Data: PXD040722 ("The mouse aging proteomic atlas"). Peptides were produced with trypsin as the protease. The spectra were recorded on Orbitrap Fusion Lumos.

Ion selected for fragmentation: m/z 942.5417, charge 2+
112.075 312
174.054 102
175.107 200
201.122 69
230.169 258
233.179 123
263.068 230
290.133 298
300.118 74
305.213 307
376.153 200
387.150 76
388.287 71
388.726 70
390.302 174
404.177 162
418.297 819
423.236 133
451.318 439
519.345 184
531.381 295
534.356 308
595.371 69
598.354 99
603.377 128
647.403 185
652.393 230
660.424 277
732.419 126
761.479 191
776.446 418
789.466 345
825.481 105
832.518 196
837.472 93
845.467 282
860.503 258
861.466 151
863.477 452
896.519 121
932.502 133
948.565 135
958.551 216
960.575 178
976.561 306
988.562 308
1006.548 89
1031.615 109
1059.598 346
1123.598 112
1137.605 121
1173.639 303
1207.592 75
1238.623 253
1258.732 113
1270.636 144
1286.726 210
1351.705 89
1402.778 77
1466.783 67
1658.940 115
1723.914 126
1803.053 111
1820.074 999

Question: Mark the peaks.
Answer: 305.21 [whole tag], 390.30 [a1], 418.30 [b1], 451.32 [y1], 531.38 [b2], 534.36 [y2-CH4SO], 598.35 [y2], 660.42 [b3], 761.48 [y4-CH4SO], 789.47 [b4], 825.48 [y4], 832.52 [y5-CH4SO], 860.50 [b5], 896.52 [y5], 960.58 [y6-CH4SO], 988.56 [b6], 1031.62 [y7-CH4SO], 1059.60 [b7], 1173.64 [b8], 1258.73 [a9], 1286.73 [b9], 1402.78 [y10-CH4SO], 1466.78 [y10]

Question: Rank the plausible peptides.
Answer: [TMTpro]-LLEEAQANIM[Oxidation]K[TMTpro]
Match probability: 0.99

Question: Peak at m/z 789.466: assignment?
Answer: The m/z 789.466 peak is b4, meaning the first 4 residues (LLEE), charge 1+.

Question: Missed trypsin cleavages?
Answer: Zero.